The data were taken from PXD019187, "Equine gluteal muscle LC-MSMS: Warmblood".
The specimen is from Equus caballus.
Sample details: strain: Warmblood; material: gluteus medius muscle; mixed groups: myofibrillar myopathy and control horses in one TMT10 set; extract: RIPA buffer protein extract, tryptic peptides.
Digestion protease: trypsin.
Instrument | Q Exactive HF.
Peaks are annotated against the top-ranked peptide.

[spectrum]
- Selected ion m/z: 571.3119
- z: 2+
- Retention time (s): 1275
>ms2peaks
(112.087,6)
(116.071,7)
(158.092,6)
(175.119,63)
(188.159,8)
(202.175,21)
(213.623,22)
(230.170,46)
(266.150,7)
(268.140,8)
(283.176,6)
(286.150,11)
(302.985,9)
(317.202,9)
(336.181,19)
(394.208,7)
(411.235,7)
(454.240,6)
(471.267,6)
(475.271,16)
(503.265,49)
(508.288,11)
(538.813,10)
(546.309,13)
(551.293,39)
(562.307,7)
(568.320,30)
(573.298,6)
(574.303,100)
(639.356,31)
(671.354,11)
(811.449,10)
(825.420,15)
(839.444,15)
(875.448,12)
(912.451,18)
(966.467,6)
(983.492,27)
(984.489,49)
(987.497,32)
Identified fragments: y1 +R (175.12) | y4 +PAQ (471.27) | y5 +P (568.32) | y6 +A (639.36) | y8 +GE (825.42) | b1 +(+229.16)-S (317.20) | b3 +GE (503.27) | b4 +A (574.30) | b5 +P (671.35) | b7 +PA (839.44) | y1-NH3 (158.09) | y2-NH3 (286.15) | y4-NH3 (454.24) | y5-NH3 (551.29) | a3 (475.27) | a4 (546.31) | a7 (811.45) | precursor-H2O 2+ (562.31) | internal APP (266.15) | internal PPAQ (394.21) | immonium R-NH3 (112.09) | cleaved tag (230.17)
Candidate: (+229.16)-SGEAPPAQR, probability 0.99
Molecular formula: C45[13C]4H81N14[15N]O16
Precursor error: +0.2 ppm
Intensity explained: 65%
Bonds covered: 6 of 8
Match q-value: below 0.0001
Precursor neutral mass: 1140.609 Da
Order not shown by the fragments: G2-E3, P6-A7